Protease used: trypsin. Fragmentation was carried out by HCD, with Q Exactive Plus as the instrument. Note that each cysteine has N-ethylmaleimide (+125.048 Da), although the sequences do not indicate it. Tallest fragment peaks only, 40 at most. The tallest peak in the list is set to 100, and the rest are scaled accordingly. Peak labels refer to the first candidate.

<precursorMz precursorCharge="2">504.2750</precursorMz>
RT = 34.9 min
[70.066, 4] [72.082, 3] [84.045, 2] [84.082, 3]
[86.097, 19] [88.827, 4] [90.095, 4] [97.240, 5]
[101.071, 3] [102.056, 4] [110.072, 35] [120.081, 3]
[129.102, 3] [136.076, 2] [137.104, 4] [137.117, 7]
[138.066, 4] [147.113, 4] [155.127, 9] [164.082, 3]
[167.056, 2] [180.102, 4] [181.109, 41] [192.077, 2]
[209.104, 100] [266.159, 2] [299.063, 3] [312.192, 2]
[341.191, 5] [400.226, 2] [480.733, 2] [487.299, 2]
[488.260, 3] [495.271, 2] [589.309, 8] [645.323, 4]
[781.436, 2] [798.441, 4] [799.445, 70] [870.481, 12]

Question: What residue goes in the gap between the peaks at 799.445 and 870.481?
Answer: The observed gap, 71.036, agrees with the residue mass of alanine (A), 71.037.

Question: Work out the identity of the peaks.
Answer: 155.13 y1 +K(+8); 341.19 y3 +GE; 488.26 y4 +F; 589.31 y5 +T; 799.45 y7 +PI; 400.23 y7++; 870.48 y8 +A; 209.10 b2 +HA; 137.12 y1-H2O; 266.16 y2-H2O; 781.44 y7-H2O; 181.11 a2; 495.27 precursor-H2O++; 312.19 int PIT; 645.32 int PITFGE; 70.07 immonium P; 84.05 immonium E-H2O; 86.10 immonium L/I; 102.06 immonium E; 110.07 immonium H; 120.08 immonium F

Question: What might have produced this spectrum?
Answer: HAPITFGEK(+8)
Estimated confidence: confident, 99%
Other candidates: none

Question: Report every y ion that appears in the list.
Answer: y1, y3, y4, y5, y7 and y8.

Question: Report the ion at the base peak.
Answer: m/z 209.104 is b2: the first 2 residues (HA), charge 1+.

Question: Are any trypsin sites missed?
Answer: No site was missed.

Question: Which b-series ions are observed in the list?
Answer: b2.